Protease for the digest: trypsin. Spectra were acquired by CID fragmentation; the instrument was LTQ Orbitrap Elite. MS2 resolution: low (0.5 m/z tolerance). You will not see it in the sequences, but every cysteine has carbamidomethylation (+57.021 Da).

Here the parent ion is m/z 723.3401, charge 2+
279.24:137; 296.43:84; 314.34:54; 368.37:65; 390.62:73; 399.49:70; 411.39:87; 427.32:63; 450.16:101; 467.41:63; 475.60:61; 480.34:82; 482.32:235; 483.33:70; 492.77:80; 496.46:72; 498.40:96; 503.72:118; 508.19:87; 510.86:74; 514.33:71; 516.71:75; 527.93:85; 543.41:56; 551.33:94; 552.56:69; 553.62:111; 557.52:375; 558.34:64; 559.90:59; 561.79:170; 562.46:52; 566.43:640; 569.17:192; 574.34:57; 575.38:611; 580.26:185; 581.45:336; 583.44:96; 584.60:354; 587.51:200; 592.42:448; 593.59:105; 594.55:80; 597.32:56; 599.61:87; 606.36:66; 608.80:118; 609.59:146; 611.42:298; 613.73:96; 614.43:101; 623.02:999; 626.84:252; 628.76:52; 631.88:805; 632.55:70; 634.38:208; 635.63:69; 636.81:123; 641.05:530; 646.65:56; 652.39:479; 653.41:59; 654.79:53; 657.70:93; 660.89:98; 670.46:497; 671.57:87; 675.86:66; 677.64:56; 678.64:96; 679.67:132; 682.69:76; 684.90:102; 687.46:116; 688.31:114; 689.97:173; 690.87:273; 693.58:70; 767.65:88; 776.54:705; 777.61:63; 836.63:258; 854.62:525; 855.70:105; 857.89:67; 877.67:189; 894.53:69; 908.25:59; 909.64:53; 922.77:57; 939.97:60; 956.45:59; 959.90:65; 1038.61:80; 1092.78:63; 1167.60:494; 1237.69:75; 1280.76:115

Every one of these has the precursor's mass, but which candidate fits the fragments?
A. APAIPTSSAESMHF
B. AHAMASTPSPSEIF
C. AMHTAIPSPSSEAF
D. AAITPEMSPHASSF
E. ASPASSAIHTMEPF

B

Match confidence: confident
Peaks accounted for: 279.24 is y(2); 411.39 is b(4); 482.32 is b(5); 483.33 is b(5) iso1; 551.33 is b(6)-H2O; 574.34 is y(5)-H2O; 584.60 is b(12)++; 592.42 is y(5); 593.59 is y(5) iso1; 641.05 is b(13)++; 652.39 is b(7)-H2O; 653.41 is b(7)-H2O iso1; 670.46 is b(7); 671.57 is b(7) iso1; 776.54 is y(7); 777.61 is y(7) iso1; 854.62 is b(9); 855.70 is b(9) iso1; 877.67 is y(8); 1038.61 is b(11); 1167.60 is b(12); 1237.69 is y(12); 1280.76 is b(13)